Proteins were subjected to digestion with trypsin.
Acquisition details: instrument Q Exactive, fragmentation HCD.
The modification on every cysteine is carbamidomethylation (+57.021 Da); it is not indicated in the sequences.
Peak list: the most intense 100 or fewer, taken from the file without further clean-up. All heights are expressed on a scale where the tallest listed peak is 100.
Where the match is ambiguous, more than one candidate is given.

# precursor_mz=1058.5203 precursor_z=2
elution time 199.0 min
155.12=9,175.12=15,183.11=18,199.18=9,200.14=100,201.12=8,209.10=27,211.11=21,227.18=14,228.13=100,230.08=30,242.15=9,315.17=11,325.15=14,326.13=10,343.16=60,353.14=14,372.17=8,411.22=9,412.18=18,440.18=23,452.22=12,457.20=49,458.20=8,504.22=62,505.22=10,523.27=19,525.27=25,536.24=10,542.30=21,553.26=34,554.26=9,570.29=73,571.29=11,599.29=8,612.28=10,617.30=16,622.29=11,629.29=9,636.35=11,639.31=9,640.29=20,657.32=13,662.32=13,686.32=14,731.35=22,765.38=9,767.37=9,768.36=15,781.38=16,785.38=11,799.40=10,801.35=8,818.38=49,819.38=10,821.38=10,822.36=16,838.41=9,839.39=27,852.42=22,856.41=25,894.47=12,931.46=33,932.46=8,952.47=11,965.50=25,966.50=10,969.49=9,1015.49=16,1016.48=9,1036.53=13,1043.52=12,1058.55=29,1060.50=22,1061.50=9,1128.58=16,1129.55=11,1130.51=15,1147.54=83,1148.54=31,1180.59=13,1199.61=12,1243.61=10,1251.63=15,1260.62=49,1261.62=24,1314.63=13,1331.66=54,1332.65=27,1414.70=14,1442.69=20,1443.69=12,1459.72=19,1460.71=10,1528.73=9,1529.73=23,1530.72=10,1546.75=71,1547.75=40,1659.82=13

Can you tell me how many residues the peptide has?
Residues: 19.

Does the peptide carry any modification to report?
No.

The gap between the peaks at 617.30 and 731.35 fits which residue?
Here the gap is 114.05, a match for asparagine (N) with its residue mass of 114.04.

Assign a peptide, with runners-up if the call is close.
* NLDNLSQALSELSNLHAYN - 99%

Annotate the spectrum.
183.11 internal LS-H2O, 200.14 a_2, 201.12 internal LS, 209.10 internal HA, 211.11 b_2-NH3, 228.13 b_2, 230.08 internal DN, 315.17 a_3, 325.15 b_3-H2O, 326.13 b_3-NH3, 343.16 b_3, 372.17 internal HAY, 440.18 b_4-NH3, 452.22 internal SNLH, 457.20 b_4, 458.20 b_4 13C, 504.22 y_4, 505.22 y_4 13C, 542.30 a_5, 553.26 b_5-NH3, 554.26 b_5-NH3 13C, 570.29 b_5, 571.29 b_5 13C, 617.30 y_5, 639.31 b_6-H2O, 640.29 b_6-NH3, 657.32 b_6, 731.35 y_6, 767.37 b_7-H2O, 768.36 b_7-NH3, 785.38 b_7, 801.35 y_7-NH3, 818.38 y_7, 819.38 y_7 13C, 838.41 b_8-H2O, 839.39 b_8-NH3, 856.41 b_8, 931.46 y_8, 932.46 y_8 13C, 952.47 b_9-NH3, 969.49 b_9, 1060.50 y_9, 1130.51 y_10-NH3, 1147.54 y_10, 1148.54 y_10 13C, 1260.62 y_11, 1261.62 y_11 13C, 1314.63 y_12-NH3, 1331.66 y_12, 1332.65 y_12 13C, 1442.69 y_13-NH3, 1443.69 y_13-NH3 13C, 1459.72 y_13, 1528.73 y_14-H2O, 1529.73 y_14-NH3, 1530.72 y_14-NH3 13C, 1546.75 y_14, 1547.75 y_14 13C, 1659.82 y_15

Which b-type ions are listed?
b2, b3, b4, b5, b6, b7, b8 and b9.

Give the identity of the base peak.
The signal at m/z 200.14 corresponds to a_2, namely the first 2 residues (NL), charge 1+, minus CO.